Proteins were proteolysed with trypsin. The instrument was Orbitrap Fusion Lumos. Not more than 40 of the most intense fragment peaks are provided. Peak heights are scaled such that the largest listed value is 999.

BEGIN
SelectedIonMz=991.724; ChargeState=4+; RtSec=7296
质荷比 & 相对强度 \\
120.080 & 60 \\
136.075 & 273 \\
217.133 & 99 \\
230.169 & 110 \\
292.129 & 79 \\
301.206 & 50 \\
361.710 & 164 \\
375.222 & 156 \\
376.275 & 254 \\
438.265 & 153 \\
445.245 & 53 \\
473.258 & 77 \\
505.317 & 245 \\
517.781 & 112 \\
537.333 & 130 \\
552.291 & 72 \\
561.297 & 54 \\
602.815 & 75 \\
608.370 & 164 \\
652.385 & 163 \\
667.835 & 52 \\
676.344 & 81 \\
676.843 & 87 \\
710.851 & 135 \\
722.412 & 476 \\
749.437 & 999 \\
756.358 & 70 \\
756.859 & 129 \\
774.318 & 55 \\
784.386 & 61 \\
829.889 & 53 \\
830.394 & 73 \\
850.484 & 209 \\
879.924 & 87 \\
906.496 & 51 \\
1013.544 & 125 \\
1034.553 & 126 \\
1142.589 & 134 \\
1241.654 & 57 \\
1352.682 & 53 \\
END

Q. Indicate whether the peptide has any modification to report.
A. Modified: yes (a TMT 6/10/11-plex tag on the N-terminus, carbamidomethylation on C13 and a TMT 6/10/11-plex tag on K32).

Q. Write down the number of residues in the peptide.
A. Length: 32 residues.

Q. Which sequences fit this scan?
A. (tmt)-AHVANPSGASTEC(cam)FVTDNADGTYQVEYTPFEK(tmt), probability 99%

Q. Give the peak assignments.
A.
- imm. F, 120.08
- imm. Y, 136.08
- whole tag, 230.17
- int. YQ, 292.13
- b(1)+, 301.21
- b(5)++, 361.71
- y(4)++, 375.22
- y(1)+, 376.28
- b(2)+, 438.27
- b(8)-H2O++, 473.26
- y(2)+, 505.32
- b(9)++, 517.78
- b(3)+, 537.33
- b(10)-H2O++, 552.29
- b(10)++, 561.30
- b(11)-H2O++, 602.82
- b(4)+, 608.37
- y(3)+, 652.39
- b(12)-NH3++, 667.84
- b(12)++, 676.34
- y(9)-NH3++, 676.84
- b(5)+, 722.41
- y(4)+, 749.44
- b(13)++, 756.36
- b(14)++, 829.89
- b(14)++ iso1, 830.39
- y(5)+, 850.48
- b(7)+, 906.50
- y(6)+, 1013.54
- b(9)+, 1034.55
- y(7)+, 1142.59
- y(8)+, 1241.65
- y(9)-NH3+, 1352.68

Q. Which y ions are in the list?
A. y1, y2, y3, y4, y5, y6, y7 and y8.

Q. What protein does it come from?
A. Calponin-homology (CH) domain-containing protein (FLNB, A0ABI7YC43), residues 1268 to 1299.